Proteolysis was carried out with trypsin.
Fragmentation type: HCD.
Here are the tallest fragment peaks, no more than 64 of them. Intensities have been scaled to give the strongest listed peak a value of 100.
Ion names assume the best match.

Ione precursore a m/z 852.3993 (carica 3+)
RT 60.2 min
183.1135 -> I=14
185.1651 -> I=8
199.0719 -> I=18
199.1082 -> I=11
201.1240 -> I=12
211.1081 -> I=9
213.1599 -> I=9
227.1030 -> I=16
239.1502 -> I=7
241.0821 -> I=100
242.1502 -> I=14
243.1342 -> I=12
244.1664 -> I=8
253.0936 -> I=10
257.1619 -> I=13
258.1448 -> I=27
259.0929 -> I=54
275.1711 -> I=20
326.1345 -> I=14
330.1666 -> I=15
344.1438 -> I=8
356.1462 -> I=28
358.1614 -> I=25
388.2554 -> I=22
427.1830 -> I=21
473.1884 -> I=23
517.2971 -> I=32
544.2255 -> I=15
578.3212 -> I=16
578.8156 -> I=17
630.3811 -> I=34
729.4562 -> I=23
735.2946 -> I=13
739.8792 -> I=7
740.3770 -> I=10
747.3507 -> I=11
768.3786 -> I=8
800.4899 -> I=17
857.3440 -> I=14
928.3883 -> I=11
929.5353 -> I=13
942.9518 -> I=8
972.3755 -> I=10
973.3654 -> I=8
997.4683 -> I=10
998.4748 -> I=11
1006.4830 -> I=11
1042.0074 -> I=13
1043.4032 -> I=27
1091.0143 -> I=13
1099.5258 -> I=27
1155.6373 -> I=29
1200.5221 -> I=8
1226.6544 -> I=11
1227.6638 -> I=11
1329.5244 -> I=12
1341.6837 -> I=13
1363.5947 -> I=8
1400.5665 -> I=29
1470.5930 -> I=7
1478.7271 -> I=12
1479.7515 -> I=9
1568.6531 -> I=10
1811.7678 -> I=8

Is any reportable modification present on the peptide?
Reportable modification: yes; acetylation on the N-terminus.

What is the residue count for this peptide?
22 residues in total.

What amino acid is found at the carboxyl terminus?
Lysine [K].

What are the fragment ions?
185.1651: int(VI-CO)
199.1082: int(PE-CO)
213.1599: int(VI)
227.1030: int(PE)
241.0821: b2-H2O
242.1502: int(IQ)
243.1342: int(IE)
253.0936: int(HD)
257.1619: y2-H2O
258.1448: y2-NH3
259.0929: b2
275.1711: y2
326.1345: int(EVD-H2O)
330.1666: a3
344.1438: int(EVD)
356.1462: int(PEE)
358.1614: b3
388.2554: y3
427.1830: int(APEE)
473.1884: b4
517.2971: y4
544.2255: b5
578.3212: y10++
630.3811: y5
729.4562: y6
739.8792: y13++
740.3770: y13++ isotope
800.4899: y7
929.5353: y8
997.4683: y17-H2O++
1006.4830: y17++
1042.0074: y18++
1091.0143: y19-NH3++
1099.5258: y19++
1155.6373: y10
1226.6544: y11
1227.6638: y11 isotope
1329.5244: b11
1341.6837: y12
1400.5665: b12
1478.7271: y13

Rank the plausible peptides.
[Acetyl]-SEVDAQEEFHDAPEEAVIEIQK (prob. 99%)

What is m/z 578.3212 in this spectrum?
Ion: y10++. m/z: 578.3212. Corresponds to the last 10 residues (PEEAVIEIQK), charge 2+.

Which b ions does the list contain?
b2, b3, b4, b5, b11 and b12.

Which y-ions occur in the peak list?
y2, y3, y4, y5, y6, y7, y8, y10, y11, y12, y13, y17, y18 and y19.